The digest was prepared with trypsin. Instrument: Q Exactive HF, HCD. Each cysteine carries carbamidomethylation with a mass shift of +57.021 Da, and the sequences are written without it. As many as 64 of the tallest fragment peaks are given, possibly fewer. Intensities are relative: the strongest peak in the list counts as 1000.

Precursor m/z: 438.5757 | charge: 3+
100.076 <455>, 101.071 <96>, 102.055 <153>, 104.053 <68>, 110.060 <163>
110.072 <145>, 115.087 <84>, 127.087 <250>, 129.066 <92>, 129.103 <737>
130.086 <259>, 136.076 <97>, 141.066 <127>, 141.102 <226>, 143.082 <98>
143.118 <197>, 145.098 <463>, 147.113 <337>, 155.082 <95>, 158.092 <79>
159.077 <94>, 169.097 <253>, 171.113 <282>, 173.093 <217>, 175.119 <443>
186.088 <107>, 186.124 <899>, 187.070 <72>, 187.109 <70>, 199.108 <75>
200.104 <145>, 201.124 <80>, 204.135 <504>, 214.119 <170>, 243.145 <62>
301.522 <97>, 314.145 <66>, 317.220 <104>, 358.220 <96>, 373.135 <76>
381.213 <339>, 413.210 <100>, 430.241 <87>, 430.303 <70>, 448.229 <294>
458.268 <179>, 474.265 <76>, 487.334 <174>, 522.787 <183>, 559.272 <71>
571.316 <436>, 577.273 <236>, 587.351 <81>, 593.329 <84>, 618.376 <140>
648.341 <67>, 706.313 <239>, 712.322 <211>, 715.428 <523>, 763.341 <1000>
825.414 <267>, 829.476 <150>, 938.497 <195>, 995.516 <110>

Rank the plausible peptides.
ATPEERAELLGK (99%)

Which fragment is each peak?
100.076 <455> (?), 101.071 <96> (?), 102.055 <153> (E immonium), 104.053 <68> (?), 110.060 <163> (?)
110.072 <145> (?), 115.087 <84> (?), 127.087 <250> (?), 129.066 <92> (?), 129.103 <737> (y1-H2O)
130.086 <259> (y1-NH3), 136.076 <97> (?), 141.066 <127> (?), 141.102 <226> (?), 143.082 <98> (?)
143.118 <197> (?), 145.098 <463> (a2), 147.113 <337> (y1), 155.082 <95> (b2-H2O), 158.092 <79> (?)
159.077 <94> (?), 169.097 <253> (?), 171.113 <282> (?), 173.093 <217> (b2), 175.119 <443> (?)
186.088 <107> (?), 186.124 <899> (y2-H2O), 187.070 <72> (?), 187.109 <70> (y2-NH3), 199.108 <75> (?)
200.104 <145> (?), 201.124 <80> (?), 204.135 <504> (y2), 214.119 <170> (?), 243.145 <62> (?)
301.522 <97> (?), 314.145 <66> (?), 317.220 <104> (y3), 358.220 <96> (?), 373.135 <76> (?)
381.213 <339> (y10³⁺), 413.210 <100> (?), 430.241 <87> (?), 430.303 <70> (y4), 448.229 <294> (?)
458.268 <179> (y8²⁺), 474.265 <76> (?), 487.334 <174> (?), 522.787 <183> (y9²⁺), 559.272 <71> (?)
571.316 <436> (y10²⁺), 577.273 <236> (?), 587.351 <81> (?), 593.329 <84> (?), 618.376 <140> (?)
648.341 <67> (?), 706.313 <239> (?), 712.322 <211> (?), 715.428 <523> (?), 763.341 <1000> (?)
825.414 <267> (?), 829.476 <150> (?), 938.497 <195> (?), 995.516 <110> (?)
Apparently also in the isolation window: LGEESWR [z=2] - b2 171.11, y1 175.12, y3 448.23, y4 577.27, y5 706.31, y6 763.34